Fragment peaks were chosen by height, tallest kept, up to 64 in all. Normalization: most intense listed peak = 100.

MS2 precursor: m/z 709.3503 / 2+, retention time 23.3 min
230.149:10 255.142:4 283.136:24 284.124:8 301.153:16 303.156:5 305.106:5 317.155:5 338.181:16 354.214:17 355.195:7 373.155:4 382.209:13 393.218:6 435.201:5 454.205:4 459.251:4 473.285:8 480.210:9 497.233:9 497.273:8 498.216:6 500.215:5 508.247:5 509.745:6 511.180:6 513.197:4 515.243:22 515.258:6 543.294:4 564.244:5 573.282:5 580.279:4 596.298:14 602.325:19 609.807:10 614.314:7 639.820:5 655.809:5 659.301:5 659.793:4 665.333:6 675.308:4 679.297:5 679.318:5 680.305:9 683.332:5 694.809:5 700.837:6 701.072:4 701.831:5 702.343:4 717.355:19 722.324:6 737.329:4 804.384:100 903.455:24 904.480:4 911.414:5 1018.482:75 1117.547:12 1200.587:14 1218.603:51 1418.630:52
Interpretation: AQTVDVSDEAQVR (confident, 99%)
PTMs: none
Elemental formula: C57H96N18O24
Monoisotopic mass: 1416.6845 Da
Precursor mass error: +1.1 ppm
Cleavages seen: 8 of 12
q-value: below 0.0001
Order taken from the database: A1-Q2, A10-R13
Fragment ions:
b3-H2O 283.136
b3-NH3 284.124
b3 301.153
b4-H2O 382.209
y4 473.285
b5-H2O 497.233
b5-NH3 498.216
y9(2+) 509.745
b5 515.243
b6-H2O 596.298
y5 602.325
y11(2+) 609.807
b6 614.314
b7-H2O 683.332
precursor-NH3(2+) 700.837
y6 717.355
y7 804.384
y8 903.455
y9 1018.482
y10 1117.547
y11-H2O 1200.587
y11 1218.603

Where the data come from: The sample analysed here came from Caulobacter vibrioides NA1000. Conditions of this sample: strain: NA1000; material: whole cells. The peptides result from digestion with trypsin. The experiment used timsTOF Pro as its mass spectrometer.